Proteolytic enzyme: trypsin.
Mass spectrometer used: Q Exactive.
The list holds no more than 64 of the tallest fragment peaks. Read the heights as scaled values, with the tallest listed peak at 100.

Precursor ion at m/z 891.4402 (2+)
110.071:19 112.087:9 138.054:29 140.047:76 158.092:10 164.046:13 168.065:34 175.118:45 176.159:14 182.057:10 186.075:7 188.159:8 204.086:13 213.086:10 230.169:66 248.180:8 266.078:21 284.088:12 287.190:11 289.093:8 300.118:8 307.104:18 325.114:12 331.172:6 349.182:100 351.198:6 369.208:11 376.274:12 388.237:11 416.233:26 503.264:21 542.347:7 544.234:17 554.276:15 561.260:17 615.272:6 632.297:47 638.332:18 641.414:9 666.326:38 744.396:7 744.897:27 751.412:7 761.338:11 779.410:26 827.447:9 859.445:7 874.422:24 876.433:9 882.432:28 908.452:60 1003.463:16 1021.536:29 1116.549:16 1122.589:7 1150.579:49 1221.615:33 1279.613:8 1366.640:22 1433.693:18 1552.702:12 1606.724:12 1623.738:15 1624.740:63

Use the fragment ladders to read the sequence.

The precursor at m/z 891.4402 with charge 2+ has a neutral mass of 1780.866 Da.

From a start of water plus a proton (19.018), the y ions read from the C-terminal end:
y1 175.118: +156.100 = R
y3 349.182: +174.064 = maybe S + S
y5 561.260: +212.078 = a gap (could be D + P, in either order)
y6 632.297: +71.037 = A
y7 761.338: +129.041 = E
y8 874.422: +113.084 = L/I
y9 1003.463: +129.041 = E
y10 1116.549: +113.086 = L/I
y11 1279.613: +163.064 = Y
y12 1366.640: +87.027 = S
The whole peptide (MH+) lies 415.23 above the last y ion, matching a gap (could be W, or A + D, or E + G, after taking off the terminal +229.16, in either order)

b series, N-terminal end first, starting from the mass of a proton (1.007):
b1 287.190: +286.183 = G with the terminal +229.16
b2 416.233: +129.043 = E
b3 503.264: +87.031 = S
b4 666.326: +163.062 = Y
b5 779.410: +113.084 = L/I
b6 908.452: +129.042 = E
b7 1021.536: +113.084 = L/I
b8 1150.579: +129.043 = E
b9 1221.615: +71.036 = A
b11 1433.693: +212.078 = a gap (could be D + P, in either order)
From the final b ion to the whole peptide (MH+ minus water): 330.17 = an unassigned stretch

Result: (tmt)-GESYLELEA[gap 212.078][gap 174.064]R, incomplete where a mass is shown. Leu and Ile weigh the same, so both are written L.

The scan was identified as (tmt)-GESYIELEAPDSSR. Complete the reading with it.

212.078 Da is PD, whose residues add up to 212.080.
174.064 Da is SS, whose residues add up to 174.064.
Its calculated mass is 1780.868 Da, and the precursor gives 1780.866.

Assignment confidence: 0.99
Fragment matches:
- 175.118: y1 +R
- 349.182: y3 +SS
- 561.260: y5 +PD
- 632.297: y6 +A
- 761.338: y7 +E
- 874.422: y8 +L
- 1003.463: y9 +E
- 1116.549: y10 +I
- 1279.613: y11 +Y
- 1366.640: y12 +S
- 287.190: b1 +(tmt)-G
- 416.233: b2 +E
- 503.264: b3 +S
- 666.326: b4 +Y
- 779.410: b5 +I
- 908.452: b6 +E
- 1021.536: b7 +L
- 1150.579: b8 +E
- 1221.615: b9 +A
- 1433.693: b11 +PD
- 158.092: y1-17
- 331.172: y3-18
- 544.234: y5-17
- 615.272: y6-17
- 388.237: a2
- 638.332: a4
- 751.412: a5
- 1122.589: a8
- 882.432: precursor-18^2
- 213.086: int. PD
- 300.118: int. PDS
- 112.087: imm. R-17
- 230.169: tag ion